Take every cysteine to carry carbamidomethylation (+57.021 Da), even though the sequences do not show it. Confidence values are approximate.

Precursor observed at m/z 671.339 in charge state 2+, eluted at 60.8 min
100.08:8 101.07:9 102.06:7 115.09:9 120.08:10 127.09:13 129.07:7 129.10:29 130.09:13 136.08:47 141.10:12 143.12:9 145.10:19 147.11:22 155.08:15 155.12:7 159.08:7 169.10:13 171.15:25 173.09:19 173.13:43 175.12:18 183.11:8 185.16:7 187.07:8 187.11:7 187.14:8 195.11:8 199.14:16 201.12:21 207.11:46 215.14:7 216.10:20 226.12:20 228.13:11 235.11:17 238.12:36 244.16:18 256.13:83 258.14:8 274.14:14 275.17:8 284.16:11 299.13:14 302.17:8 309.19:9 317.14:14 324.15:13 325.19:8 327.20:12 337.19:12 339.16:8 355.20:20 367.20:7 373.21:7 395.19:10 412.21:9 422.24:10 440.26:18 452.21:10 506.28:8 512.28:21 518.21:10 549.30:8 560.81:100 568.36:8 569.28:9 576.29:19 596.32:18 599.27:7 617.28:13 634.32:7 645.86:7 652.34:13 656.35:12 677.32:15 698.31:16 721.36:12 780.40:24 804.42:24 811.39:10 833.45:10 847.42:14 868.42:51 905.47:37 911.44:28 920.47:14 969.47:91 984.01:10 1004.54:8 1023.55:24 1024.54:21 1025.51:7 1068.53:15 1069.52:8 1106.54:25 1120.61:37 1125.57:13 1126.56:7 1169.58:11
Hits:
1) ATTVTGLEM[+15.9949]FQK (0.99)
Modifications: oxidation on M9
Monoisotopic mass: 1340.6646 Da
Bonds covered: 10 of 11
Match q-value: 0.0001
Matched peaks: [(147.11, "y1"), (275.17, "y2"), (422.24, "y3"), (569.28, "y4"), (698.31, "y5"), (811.39, "y6"), (868.42, "y7"), (969.47, "y8"), (1068.53, "y9"), (1169.58, "y10"), (173.09, "b2"), (274.14, "b3"), (373.21, "b4"), (129.10, "y1-H2O"), (130.09, "y1-NH3"), (258.14, "y2-NH3"), (634.32, "y5-CH4SO"), (804.42, "y7-CH4SO"), (905.47, "y8-CH4SO"), (1004.54, "y9-CH4SO"), (576.29, "y10-H2O^2"), (155.08, "b2-H2O"), (256.13, "b3-H2O"), (355.20, "b4-H2O"), (145.10, "a2"), (284.16, "int TTV-H2O"), (302.17, "int TTV"), (101.07, "Q immonium"), (102.06, "E immonium"), (120.08, "F immonium")]

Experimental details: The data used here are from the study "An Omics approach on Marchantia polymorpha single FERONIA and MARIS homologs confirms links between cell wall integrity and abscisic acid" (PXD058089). The sample is from Marchantia polymorpha. Experimental condition: run type: fraction series; material: thallus with rhizoids; pooled conditions: Tak-1, Tak-2, Mpfer-1, Mpmri-1; extract: strong cation exchange fractionation; fraction: SCX fraction 5. The peptides result from digestion with trypsin. For these measurements the instrument was Q Exactive Plus and fragmentation was done by HCD.